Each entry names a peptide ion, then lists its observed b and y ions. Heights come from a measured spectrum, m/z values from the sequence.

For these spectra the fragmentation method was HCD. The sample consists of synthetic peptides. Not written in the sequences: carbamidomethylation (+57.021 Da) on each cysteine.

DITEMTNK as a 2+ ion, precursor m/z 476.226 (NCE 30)
(147.113 115) (y1),(229.118 212) (b2),(261.156 137) (y2),(330.166 38) (b3),(362.203 118) (y3),(459.209 29) (b4),
(493.244 256) (y4),(590.249 11) (b5),(622.286 178) (y5),(723.334 999) (y6)

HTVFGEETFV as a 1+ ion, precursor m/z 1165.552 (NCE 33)
(239.114 999) (b2),(338.182 311) (b3),(485.251 252) (b4),(671.315 373) (b6),(901.405 247) (b8)

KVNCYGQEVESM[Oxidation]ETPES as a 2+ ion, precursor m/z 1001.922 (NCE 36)
(106.050 9) (y1),(228.171 12) (b2),(235.092 49) (y2),(332.145 999) (y3),(342.214 28) (b3),(433.193 107) (y4),
(490.219 22) (b8²⁺),(502.244 22) (b4),(539.753 14) (b9²⁺),(665.308 43) (b5),(722.329 27) (b6),(850.388 57) (b7),
(979.430 80) (b8),(1078.499 80) (b9),(1207.541 61) (b10),(1294.573 22) (b11)

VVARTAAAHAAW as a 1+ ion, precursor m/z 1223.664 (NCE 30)
(426.282 489) (b4),(484.230 999) (y4),(527.330 313) (b5),(555.267 387) (y5),(598.367 271) (b6),(626.305 296) (y6),
(669.404 277) (b7),(740.441 677) (b8),(1019.574 458) (b11)

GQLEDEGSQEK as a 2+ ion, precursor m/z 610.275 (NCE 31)
(147.113 159) (y1),(186.087 999) (b2),(276.155 101) (y2),(299.171 185) (b3),(404.214 54) (y3),(491.246 58) (y4),
(517.735 105) (y9²⁺),(548.267 256) (y5),(677.310 218) (y6),(792.337 457) (y7),(921.380 606) (y8),(1034.464 664) (y9)

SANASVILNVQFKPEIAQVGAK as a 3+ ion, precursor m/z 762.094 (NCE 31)
(147.113 104) (y1),(159.076 299) (b2),(218.150 56) (y2),(273.119 548) (b3),(275.171 309) (y3),(344.156 307) (b4),
(374.240 195) (y4),(431.188 99) (b5),(456.761 35) (y9²⁺),(502.298 69) (y5),(520.809 40) (y10²⁺),(530.257 95) (b6),
(573.336 139) (y6),(643.341 14) (b7),(658.372 72) (y12²⁺),(686.420 81) (y7),(707.906 133) (y13²⁺),(756.425 51) (b8),
(764.928 257) (y14²⁺),(815.462 51) (y8),(821.470 486) (y15²⁺),(878.012 835) (y16²⁺),(912.515 999) (y9),(927.546 231) (y17²⁺),
(971.062 258) (y18²⁺),(1006.581 96) (y19²⁺),(1040.610 240) (y10),(1063.602 31) (y20²⁺),(1069.584 26) (b21²⁺),(1187.678 242) (y11),
(1315.737 188) (y12),(1414.805 62) (y13),(1528.848 71) (y14),(1641.932 36) (y15)

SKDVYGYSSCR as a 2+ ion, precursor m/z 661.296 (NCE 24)
(175.119 32) (y1),(216.134 420) (b2),(331.161 276) (b3),(335.150 18) (y2),(422.182 66) (y3),(430.230 432) (b4),
(494.225 23) (b9²⁺),(509.214 197) (y4),(593.293 268) (b5),(617.780 81) (y10²⁺),(650.314 72) (b6),(672.277 155) (y5),
(729.298 767) (y6),(813.378 112) (b7),(892.362 999) (y7),(900.410 31) (b8),(987.442 13) (b9),(991.430 283) (y8),
(1106.457 779) (y9),(1147.472 11) (b10)

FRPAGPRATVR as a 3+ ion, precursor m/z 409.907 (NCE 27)
(175.119 152) (y1),(188.121 4) (y3²⁺),(223.640 5) (y4²⁺),(236.637 5) (b4²⁺),(265.148 14) (b5²⁺),(274.187 18) (y2),
(304.177 116) (b2),(313.674 12) (b6²⁺),(350.217 12) (y6²⁺),(375.235 48) (y3),(378.727 23) (y7²⁺),(391.725 56) (b7²⁺),
(401.230 5) (b3),(414.246 41) (y8²⁺),(427.243 17) (b8²⁺),(446.272 116) (y4),(462.772 999) (y9²⁺),(472.267 33) (b4),
(477.767 97) (b9²⁺),(527.301 175) (b10²⁺),(529.288 132) (b5)

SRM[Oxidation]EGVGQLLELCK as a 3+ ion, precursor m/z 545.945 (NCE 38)
(147.113 445) (y1),(289.124 297) (b5²⁺),(307.143 999) (y2),(331.681 25) (y5²⁺),(338.658 27) (b6²⁺),(391.176 70) (b3),
(420.228 653) (y3),(431.198 33) (b8²⁺),(487.740 59) (b9²⁺),(520.218 154) (b4),(549.270 552) (y4),(577.240 543) (b5),
(662.354 667) (y5),(676.308 480) (b6),(733.330 214) (b7),(775.438 339) (y6),(861.388 412) (b8),(960.518 71) (y8),
(974.472 89) (b9)

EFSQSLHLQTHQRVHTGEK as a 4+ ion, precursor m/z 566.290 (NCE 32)
(147.113 140) (y1),(276.155 17) (y2),(276.156 17) (y7³⁺),(277.118 48) (b2),(333.177 44) (y3),(398.211 16) (y10³⁺),
(434.225 80) (y4),(477.759 26) (y8²⁺),(478.592 40) (y12³⁺),(524.278 565) (y13³⁺),(546.289 56) (y9²⁺),(571.283 31) (y5),
(590.983 867) (y15³⁺),(596.813 113) (y10²⁺),(633.670 123) (y16³⁺),(660.842 210) (y11²⁺),(662.680 999) (y17³⁺),(706.016 38) (b18³⁺),
(711.703 87) (y18³⁺),(717.384 380) (y12²⁺),(785.914 325) (y13²⁺),(842.456 77) (y14²⁺),(885.972 245) (y15²⁺)

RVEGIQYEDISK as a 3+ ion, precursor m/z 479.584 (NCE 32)
(147.113 63) (y1),(193.113 5) (b3²⁺),(221.624 4) (b4²⁺),(234.145 228) (y2),(256.177 20) (b2),(278.166 8) (b5²⁺),
(342.195 4) (b6²⁺),(347.229 109) (y3),(377.685 15) (y6²⁺),(385.219 106) (b3),(441.714 2) (y7²⁺),(442.241 999) (b4),
(462.256 151) (y4),(555.325 565) (b5),(591.288 179) (y10²⁺),(591.298 179) (y5),(683.383 168) (b6),(754.362 352) (y6),
(846.447 43) (b7),(882.420 45) (y7),(1090.516 7) (b9)